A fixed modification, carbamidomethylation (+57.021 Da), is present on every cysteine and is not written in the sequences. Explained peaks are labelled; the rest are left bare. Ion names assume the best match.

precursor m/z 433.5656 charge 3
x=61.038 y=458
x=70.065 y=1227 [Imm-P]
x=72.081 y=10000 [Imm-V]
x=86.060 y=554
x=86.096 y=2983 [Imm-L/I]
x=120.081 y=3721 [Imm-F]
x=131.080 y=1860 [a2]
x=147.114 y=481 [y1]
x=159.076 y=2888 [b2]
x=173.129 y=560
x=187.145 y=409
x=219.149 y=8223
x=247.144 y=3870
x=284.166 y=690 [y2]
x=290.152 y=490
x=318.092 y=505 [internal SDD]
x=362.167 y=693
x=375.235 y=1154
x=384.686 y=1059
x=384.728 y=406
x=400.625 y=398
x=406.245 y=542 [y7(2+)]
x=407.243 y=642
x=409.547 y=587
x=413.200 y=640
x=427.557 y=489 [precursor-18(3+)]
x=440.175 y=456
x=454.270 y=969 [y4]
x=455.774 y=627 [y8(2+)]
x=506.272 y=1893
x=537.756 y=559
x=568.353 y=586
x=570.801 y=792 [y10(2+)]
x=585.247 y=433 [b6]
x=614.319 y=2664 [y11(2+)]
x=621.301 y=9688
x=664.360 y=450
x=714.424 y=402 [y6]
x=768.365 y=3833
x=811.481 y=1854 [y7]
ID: ASDDVPFIVAHK (very high, 99%)
Modifications: none | Molecular formula: C59H91N15O18 | Calculated monoisotopic mass: 1297.6667 Da | Mass error: +6.4 ppm | Share of listed intensity explained: 47% | Bonds covered: 8 of 11 | From protein: Translocon-associated protein subunit beta (L484_008714, W9R8U7) | Measured neutral mass: 1297.675 Da | Peptide ends: one end was not made by the enzyme

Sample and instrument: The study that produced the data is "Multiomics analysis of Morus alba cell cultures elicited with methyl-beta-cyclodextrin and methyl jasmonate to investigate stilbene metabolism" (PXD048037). Species of origin: Morus alba. Sample conditions: material: suspension culture cells; extract: total protein, phenol extraction, tryptic digest; treatment: control (unelicited); time: 24 h. Proteolysis was carried out with trypsin. Note that the data were acquired on 6550 iFunnel Q-TOF LC/MS with CID fragmentation.